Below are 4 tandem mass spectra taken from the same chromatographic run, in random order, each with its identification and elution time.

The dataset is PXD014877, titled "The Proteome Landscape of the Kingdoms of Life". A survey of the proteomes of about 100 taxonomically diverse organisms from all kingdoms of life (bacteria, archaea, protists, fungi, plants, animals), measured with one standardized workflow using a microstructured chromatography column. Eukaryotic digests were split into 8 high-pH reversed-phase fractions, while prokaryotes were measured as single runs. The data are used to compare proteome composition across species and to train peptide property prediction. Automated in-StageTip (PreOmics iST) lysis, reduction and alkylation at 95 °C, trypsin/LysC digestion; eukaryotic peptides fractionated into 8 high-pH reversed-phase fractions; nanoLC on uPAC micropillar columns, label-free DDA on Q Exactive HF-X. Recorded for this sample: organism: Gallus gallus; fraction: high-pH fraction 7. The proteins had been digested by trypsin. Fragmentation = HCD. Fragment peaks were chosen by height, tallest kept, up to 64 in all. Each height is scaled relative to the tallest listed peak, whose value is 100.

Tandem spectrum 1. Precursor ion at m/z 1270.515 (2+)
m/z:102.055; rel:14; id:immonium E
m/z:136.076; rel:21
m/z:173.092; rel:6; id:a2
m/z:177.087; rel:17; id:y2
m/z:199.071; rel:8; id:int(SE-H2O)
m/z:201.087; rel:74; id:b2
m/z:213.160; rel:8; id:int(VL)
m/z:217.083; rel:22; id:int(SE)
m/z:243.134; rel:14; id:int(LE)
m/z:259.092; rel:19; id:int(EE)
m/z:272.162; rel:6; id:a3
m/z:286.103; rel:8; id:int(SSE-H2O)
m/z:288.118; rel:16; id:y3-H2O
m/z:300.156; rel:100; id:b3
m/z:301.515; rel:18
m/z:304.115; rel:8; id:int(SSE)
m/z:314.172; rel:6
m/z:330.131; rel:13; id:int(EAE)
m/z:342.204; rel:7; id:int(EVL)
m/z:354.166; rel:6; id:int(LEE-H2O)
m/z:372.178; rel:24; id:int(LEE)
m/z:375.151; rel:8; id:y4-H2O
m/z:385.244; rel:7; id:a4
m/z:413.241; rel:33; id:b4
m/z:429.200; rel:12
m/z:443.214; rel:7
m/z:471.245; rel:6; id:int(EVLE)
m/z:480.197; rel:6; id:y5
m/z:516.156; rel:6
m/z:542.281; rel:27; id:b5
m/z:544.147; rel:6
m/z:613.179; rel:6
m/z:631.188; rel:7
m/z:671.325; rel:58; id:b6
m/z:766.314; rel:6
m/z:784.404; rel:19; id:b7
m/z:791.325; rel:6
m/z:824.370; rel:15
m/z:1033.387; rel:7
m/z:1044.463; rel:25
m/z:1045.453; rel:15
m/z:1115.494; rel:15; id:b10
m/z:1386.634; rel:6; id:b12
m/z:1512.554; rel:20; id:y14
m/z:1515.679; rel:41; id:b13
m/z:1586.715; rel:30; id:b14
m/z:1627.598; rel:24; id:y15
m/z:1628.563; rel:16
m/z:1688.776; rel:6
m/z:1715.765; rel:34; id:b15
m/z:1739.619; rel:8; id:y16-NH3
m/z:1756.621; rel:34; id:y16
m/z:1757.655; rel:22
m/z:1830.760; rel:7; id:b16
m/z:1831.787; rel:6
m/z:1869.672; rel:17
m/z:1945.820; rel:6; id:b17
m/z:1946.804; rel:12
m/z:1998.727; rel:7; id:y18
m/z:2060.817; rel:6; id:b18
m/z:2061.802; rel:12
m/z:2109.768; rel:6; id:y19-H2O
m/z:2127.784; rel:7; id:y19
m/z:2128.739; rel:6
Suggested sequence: AEVLEEIEDSRDEAEDDDSSESA (prob. 99%)
RT (min): 111.2

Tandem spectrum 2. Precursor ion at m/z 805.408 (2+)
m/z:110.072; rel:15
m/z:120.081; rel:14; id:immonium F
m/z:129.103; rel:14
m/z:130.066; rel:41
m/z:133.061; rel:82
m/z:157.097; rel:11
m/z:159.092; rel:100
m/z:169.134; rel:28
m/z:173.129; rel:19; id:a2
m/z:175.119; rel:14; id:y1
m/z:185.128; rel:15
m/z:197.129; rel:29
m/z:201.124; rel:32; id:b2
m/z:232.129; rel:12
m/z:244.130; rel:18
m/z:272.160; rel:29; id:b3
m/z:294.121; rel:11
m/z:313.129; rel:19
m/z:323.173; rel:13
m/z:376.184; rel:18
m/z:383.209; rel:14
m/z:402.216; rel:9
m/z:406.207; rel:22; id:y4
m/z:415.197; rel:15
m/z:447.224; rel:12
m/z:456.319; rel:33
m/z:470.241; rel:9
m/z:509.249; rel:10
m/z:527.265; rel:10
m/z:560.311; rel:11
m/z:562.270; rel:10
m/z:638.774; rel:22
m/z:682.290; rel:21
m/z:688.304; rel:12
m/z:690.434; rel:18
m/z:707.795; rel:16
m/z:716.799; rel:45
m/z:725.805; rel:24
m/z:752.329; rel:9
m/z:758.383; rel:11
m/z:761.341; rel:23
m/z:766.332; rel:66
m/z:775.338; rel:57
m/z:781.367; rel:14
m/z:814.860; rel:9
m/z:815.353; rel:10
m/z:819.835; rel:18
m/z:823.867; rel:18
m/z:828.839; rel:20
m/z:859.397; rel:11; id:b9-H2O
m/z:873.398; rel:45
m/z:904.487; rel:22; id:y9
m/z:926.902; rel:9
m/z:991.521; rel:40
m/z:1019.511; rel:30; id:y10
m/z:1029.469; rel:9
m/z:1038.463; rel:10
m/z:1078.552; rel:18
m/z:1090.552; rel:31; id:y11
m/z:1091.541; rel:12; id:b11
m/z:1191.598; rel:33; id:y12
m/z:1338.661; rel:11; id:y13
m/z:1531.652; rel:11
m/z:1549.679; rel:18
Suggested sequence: SLAFTADGNTLISSGR (prob. 90%)
RT (min): 124.4

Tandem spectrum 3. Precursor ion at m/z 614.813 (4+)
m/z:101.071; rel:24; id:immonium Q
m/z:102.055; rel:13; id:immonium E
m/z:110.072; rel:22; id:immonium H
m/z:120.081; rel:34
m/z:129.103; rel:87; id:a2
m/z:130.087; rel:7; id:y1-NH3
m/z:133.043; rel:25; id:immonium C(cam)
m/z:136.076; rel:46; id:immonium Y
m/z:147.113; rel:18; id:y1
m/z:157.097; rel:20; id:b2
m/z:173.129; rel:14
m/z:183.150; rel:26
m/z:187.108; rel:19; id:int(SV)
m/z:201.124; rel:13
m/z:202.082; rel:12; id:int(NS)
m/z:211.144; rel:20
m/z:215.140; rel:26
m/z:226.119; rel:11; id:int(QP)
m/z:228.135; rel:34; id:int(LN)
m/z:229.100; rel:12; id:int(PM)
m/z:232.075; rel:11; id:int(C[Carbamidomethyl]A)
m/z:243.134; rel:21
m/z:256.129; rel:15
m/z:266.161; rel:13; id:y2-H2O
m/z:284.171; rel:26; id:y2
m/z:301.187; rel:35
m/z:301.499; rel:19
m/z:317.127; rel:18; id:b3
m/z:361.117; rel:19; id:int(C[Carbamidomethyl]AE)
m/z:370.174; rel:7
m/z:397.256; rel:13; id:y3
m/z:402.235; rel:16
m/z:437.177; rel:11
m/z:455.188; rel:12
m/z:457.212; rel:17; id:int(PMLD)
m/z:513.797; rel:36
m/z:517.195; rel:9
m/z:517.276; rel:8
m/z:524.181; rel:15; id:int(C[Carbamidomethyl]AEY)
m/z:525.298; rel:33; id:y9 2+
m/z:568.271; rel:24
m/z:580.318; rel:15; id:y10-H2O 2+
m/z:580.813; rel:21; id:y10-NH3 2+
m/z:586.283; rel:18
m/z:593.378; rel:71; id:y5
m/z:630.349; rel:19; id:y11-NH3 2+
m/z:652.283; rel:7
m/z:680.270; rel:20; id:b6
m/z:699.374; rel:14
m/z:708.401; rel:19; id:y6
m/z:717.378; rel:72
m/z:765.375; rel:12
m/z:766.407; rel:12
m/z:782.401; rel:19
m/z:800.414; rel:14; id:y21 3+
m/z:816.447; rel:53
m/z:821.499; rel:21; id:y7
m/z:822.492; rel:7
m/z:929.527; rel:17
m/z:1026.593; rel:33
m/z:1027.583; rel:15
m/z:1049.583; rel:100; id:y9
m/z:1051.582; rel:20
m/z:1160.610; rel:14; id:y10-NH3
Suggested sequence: GVC[Carbamidomethyl]AEYLNSSVVQPMLDPVIHK (prob. 99%)
RT (min): 165.5

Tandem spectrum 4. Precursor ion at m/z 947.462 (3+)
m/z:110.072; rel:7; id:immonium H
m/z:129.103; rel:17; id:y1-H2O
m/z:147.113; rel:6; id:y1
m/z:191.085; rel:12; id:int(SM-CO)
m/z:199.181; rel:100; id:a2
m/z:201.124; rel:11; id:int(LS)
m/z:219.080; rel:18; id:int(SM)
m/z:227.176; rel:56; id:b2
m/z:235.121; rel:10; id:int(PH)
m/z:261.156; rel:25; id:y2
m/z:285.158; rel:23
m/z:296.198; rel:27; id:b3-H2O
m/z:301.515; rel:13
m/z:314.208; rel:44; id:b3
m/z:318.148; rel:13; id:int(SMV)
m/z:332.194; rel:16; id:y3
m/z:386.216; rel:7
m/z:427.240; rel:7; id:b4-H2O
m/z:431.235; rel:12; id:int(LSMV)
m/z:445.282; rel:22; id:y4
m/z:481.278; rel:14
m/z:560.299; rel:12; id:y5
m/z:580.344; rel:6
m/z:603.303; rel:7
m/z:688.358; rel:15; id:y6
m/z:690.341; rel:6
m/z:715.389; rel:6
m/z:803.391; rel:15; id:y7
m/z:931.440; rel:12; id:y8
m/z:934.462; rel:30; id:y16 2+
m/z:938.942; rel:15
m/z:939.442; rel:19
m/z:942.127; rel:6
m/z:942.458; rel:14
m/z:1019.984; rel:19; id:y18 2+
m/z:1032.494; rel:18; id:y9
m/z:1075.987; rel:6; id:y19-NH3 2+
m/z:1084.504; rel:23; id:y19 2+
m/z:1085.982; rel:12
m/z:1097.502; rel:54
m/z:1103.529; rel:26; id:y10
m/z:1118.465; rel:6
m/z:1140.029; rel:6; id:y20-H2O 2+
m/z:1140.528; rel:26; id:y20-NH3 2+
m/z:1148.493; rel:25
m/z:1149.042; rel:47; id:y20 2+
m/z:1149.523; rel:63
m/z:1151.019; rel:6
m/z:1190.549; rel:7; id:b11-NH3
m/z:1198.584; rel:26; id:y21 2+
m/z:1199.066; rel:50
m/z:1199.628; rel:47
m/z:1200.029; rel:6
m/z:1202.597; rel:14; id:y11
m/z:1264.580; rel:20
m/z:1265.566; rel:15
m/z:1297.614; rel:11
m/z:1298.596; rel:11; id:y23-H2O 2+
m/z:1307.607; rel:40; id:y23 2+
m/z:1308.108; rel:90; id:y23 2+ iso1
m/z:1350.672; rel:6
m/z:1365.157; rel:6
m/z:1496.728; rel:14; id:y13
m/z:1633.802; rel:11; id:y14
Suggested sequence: LLSMVEEGNPHHFFVATQDQDLANK (prob. 99%)
RT (min): 131.9